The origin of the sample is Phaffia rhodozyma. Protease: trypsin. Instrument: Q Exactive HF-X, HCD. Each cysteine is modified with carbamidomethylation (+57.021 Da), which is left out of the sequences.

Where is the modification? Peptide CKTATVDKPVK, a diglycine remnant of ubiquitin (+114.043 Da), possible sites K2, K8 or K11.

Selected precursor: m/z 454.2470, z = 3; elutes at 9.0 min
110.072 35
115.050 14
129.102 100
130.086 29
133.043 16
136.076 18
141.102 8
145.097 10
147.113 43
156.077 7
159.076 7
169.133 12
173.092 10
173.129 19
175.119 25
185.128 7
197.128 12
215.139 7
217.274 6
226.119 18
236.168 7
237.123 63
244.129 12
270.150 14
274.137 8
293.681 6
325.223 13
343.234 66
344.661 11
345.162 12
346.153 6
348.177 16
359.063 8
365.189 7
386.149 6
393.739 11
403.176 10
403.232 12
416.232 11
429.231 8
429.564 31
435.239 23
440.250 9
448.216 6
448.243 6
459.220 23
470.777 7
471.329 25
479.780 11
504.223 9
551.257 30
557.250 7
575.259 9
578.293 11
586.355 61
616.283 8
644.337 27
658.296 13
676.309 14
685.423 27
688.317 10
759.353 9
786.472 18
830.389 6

For y4 at 471.329, y5 at 586.355 and y6 at 685.423, K2 gives a match and placement on K8 gives none. A fit to y1 at 147.113, y3 at 343.234 and y5 at 586.355 is obtained with K2 and not with K11. The location is K2: CK[+114.0429]TATVDKPVK.

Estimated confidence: 99%
Explained peaks: 129.102: y1-H2O | 130.086: y1-NH3 | 133.043: a1 | 147.113: y1 | 236.168: y4²⁺ | 274.137: internal-TAT | 293.681: y5²⁺ | 325.223: y3-H2O | 343.234: y3 | 386.149: b2-NH3 | 393.739: y7²⁺ | 403.176: b2 | 440.250: internal-VDKP | 448.243: prec-H2O³⁺ | 470.777: y9-H2O²⁺ | 471.329: y4 | 479.780: y9²⁺ | 504.223: b3 | 557.250: b4-H2O | 575.259: b4 | 586.355: y5 | 658.296: b5-H2O | 676.309: b5 | 685.423: y6 | 786.472: y7